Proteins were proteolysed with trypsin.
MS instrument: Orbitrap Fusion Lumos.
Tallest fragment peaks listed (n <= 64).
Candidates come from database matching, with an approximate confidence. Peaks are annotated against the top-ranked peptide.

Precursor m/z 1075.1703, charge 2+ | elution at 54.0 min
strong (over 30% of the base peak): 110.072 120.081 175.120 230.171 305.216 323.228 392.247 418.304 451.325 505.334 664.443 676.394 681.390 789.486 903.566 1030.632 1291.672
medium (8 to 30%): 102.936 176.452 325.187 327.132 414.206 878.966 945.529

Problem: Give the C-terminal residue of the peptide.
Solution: Lysine, symbol K.

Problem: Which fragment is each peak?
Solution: 451.325: y1 +K[TMTpro], 664.443: y3 +NV, 392.247: b1 +[TMTpro]-S, 505.334: b2 +I, 676.394: b4 +GN, 789.486: b5 +L, 1030.632: b7 +LQ, 305.216: cleaved tag

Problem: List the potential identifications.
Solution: [TMTpro]-SIGNLLQLQTLNVK[TMTpro]
Reliability: very high

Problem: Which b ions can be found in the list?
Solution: b1, b2, b4, b5 and b7.

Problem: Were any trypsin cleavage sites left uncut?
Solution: None.